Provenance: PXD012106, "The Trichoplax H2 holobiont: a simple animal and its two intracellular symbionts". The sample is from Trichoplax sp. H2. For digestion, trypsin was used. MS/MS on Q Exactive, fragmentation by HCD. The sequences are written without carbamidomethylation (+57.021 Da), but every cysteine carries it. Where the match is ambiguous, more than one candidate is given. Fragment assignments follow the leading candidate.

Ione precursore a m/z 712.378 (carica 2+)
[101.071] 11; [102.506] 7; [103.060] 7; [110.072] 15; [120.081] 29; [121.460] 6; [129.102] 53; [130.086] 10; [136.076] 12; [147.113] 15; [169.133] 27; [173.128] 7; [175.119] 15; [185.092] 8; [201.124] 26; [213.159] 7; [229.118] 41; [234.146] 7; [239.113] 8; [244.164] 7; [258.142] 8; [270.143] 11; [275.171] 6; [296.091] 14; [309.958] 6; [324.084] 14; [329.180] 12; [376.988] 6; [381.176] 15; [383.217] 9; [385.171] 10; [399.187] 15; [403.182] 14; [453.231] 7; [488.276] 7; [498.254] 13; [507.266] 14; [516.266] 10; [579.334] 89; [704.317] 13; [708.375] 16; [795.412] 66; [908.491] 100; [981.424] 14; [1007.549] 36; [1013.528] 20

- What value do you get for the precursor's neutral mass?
  The m/z less the proton mass (1.00728), all multiplied by 2, is 1422.741 Da.

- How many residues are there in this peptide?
  It has 13 residues.

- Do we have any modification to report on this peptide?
  Negative.

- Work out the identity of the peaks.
  immonium H 110.072 | y1 175.119 | a2 201.124 | internal VL 213.159 | b2 229.118 | y3 383.217 | b4-H2O 399.187 | internal DSTV 403.182 | b5-H2O 498.254 | b5 516.266 | y5 579.334 | y6 708.375 | y7 795.412 | y8 908.491 | y9 1007.549

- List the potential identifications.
  IDSTVLSEPVHAR
Assignment confidence: 0.99

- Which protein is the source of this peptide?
  Ubiquitin carboxyl-terminal hydrolase 7 (TRIADDRAFT_21658, B3RQ40, Trichoplax adhaerens), residues 22 to 34.

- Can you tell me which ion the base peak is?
  The ion y8 accounts for m/z 908.491: the last 8 residues (LSEPVHAR), charge 1+.

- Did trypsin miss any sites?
  No, none.

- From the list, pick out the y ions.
  y1, y3, y5, y6, y7, y8 and y9.